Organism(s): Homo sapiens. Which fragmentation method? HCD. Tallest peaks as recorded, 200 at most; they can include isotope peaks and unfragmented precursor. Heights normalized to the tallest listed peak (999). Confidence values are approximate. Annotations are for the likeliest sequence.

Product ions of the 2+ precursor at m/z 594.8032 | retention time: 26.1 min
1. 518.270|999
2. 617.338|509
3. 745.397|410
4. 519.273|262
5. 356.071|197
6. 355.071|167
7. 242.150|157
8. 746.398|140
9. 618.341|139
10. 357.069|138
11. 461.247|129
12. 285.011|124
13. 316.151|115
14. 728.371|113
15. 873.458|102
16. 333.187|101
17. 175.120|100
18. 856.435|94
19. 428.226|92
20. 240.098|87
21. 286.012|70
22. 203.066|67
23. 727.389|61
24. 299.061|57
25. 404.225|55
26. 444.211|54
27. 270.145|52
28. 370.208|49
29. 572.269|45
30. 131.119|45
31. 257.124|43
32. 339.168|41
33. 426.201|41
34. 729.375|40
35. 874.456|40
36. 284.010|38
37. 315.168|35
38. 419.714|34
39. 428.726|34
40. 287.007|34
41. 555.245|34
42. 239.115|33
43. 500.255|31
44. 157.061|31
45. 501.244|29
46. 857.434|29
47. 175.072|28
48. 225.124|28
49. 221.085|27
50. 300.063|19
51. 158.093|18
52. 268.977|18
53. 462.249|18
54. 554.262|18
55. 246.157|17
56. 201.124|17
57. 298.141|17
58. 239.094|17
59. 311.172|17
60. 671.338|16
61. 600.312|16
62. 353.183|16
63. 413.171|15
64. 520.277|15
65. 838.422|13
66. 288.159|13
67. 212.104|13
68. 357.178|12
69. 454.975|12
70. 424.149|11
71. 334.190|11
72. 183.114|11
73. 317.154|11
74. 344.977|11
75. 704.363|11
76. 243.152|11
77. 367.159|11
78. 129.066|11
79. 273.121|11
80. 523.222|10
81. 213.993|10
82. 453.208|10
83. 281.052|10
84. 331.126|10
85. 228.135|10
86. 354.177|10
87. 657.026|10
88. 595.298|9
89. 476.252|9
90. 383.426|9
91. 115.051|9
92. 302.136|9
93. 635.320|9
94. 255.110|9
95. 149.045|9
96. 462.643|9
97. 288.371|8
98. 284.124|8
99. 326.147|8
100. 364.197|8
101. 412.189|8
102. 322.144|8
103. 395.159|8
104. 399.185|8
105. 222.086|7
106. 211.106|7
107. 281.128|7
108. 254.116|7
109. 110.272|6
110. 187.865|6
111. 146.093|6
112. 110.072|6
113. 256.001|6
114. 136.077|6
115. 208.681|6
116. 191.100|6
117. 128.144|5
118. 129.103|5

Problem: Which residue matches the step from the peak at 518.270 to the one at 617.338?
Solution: That is a gap of 99.068, so it matches valine (V) (residue mass 99.068).

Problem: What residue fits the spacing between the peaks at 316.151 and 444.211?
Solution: The peaks are 128.060 apart, matching glutamine (Q) with residue mass 128.059.

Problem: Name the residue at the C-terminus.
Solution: Arginine, written R.

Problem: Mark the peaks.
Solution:
- 175.120: y1 +R
- 246.157: y2 +A
- 333.187: y3 +S
- 404.225: y4 +A
- 461.247: y5 +G
- 518.270: y6 +G
- 617.338: y7 +V
- 745.397: y8 +Q
- 873.458: y9 +Q
- 203.066: b2 +SD
- 316.151: b3 +L
- 444.211: b4 +Q
- 572.269: b5 +Q
- 671.338: b6 +V
- 158.093: y1-NH3
- 500.255: y6-H2O
- 501.244: y6-NH3
- 600.312: y7-NH3
- 727.389: y8-H2O
- 364.197: y8-H2O^2+
- 856.435: y9-NH3
- 428.226: y9-H2O^2+
- 298.141: b3-H2O
- 426.201: b4-H2O
- 554.262: b5-H2O
- 555.245: b5-NH3
- 175.072: a2
- 288.159: a3
- 115.051: internal GG
- 129.066: internal GA
- 228.135: internal QV
- 242.150: internal LQ
- 257.124: internal QQ
- 273.121: internal GGAS
- 357.178: internal DLQ
- 370.208: internal LQQ
- 243.152: internal LQ 13C
- 317.154: b3 13C
- 334.190: y3 13C
- 428.726: y9-H2O^2+ 13C
- 462.249: y5 13C
- 519.273: y6 13C
- 520.277: y6 13C2
- 618.341: y7 13C
- 746.398: y8 13C
- 857.434: y9-NH3 13C
- 874.456: y9 13C

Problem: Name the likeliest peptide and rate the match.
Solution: SDLQQVGGASAR, near certain

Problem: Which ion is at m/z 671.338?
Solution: For m/z 671.338, the assignment is b6: the first 6 residues (SDLQQV), charge 1+.

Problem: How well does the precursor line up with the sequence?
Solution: Calc. m/z 594.8020, error +2.0 ppm.

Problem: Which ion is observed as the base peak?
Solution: The m/z 518.270 peak is y6, meaning the last 6 residues (GGASAR), charge 1+.